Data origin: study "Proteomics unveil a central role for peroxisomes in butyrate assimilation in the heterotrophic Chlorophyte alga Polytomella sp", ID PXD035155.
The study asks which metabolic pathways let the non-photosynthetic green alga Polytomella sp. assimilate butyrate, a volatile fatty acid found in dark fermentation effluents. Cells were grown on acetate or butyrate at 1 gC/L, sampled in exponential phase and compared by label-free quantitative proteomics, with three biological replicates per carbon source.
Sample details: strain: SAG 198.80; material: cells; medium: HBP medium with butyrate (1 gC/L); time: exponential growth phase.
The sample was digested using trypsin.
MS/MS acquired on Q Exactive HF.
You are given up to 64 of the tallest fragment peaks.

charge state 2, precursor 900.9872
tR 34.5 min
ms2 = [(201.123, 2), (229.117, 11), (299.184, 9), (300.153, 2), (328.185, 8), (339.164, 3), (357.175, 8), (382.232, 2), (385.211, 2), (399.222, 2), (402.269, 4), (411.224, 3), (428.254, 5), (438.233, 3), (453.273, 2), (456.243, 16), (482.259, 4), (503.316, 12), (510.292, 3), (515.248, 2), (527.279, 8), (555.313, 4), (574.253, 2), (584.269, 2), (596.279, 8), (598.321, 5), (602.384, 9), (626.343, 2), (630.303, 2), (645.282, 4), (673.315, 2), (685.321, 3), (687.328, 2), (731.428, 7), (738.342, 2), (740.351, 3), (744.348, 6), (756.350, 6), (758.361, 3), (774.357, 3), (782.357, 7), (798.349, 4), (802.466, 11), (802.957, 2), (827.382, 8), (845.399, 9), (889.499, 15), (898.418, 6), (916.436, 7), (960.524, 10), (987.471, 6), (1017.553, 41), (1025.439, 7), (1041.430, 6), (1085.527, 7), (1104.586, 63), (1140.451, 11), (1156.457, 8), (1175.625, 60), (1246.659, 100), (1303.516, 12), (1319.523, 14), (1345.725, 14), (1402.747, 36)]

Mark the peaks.
402.269  y4
503.316  y5
602.384  y6
731.428  y7
802.466  y8
889.499  y9
960.524  y10
1017.553  y11
1104.586  y12
1175.625  y13
1246.659  y14
1345.725  y15
1402.747  y16
229.117  b2
328.185  b3
399.222  b4
456.243  b5
555.313  b6
626.343  b7
438.233  b5-H2O
201.123  a2
300.153  int. EVA
357.175  int. EVAG

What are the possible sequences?
  VEVAGVAASGASAEVTAALK, 99%